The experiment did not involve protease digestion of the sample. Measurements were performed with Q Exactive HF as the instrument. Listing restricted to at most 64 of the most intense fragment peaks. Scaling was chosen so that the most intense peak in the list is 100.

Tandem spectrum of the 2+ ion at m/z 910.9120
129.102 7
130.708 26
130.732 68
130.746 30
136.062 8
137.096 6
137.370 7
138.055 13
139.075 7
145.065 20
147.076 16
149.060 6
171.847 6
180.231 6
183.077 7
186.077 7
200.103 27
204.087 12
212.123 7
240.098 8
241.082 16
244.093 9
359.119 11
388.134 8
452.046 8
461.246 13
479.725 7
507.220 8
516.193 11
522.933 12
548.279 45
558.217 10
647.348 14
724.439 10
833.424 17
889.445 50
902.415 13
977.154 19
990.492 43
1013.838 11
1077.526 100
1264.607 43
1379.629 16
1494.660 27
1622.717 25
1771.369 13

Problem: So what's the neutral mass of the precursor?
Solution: 1819.809 Da, from (m/z − 1.00728) × 2.

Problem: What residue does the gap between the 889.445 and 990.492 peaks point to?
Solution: The residue matching the gap of 101.047 is threonine (T), residue mass 101.048.

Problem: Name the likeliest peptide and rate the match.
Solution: AQQDDWSTGGQVSRASQ, probability 99%

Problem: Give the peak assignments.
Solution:
- 147.076: y1+
- 461.246: y4+
- 548.279: y5+
- 647.348: y6+
- 889.445: y9+
- 990.492: y10+
- 1077.526: y11+
- 200.103: b2+
- 558.217: b5+
- 183.077: b2-NH3+
- 359.119: internal QDD

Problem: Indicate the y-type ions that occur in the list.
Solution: y1, y4, y5, y6, y9, y10 and y11.

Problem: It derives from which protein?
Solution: N-terminal kinase-like protein (SCYL1, Q96KG9), residues 661 to 677.